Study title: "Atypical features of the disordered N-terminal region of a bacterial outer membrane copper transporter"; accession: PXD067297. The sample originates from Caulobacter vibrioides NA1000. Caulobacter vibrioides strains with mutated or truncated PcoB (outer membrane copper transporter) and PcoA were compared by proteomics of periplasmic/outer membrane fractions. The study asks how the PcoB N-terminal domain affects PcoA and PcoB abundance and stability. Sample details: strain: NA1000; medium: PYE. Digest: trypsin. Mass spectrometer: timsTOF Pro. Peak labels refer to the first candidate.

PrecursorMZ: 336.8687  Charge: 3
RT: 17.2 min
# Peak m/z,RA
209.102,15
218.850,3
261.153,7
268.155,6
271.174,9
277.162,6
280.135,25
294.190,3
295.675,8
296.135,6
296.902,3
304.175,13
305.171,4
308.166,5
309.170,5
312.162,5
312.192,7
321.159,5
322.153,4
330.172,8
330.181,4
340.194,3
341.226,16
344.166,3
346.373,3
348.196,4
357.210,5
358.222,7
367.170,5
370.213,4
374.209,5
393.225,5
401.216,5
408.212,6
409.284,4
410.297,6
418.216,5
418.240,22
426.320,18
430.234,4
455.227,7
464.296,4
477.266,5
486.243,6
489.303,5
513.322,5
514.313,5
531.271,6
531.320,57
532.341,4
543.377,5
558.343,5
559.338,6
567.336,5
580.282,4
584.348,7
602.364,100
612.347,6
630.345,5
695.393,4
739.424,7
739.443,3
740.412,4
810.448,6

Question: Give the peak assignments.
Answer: 418.240 y4, 531.320 y5, 602.364 y6, 739.424 y7, 370.213 y7²⁺, 810.448 y8, 330.181 y3-NH3, 401.216 y4-NH3, 513.322 y5-H2O, 584.348 y6-H2O, 357.210 int(ALAT), 393.225 int(AHAL)

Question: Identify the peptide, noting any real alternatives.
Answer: VVAHALATAR
Confidence in the match: 99%

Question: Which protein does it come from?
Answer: Delta 3,5-delta2,4-dienoyl-CoA isomerase (CCNA_00358, A0A0H3C541), residues 207 to 216.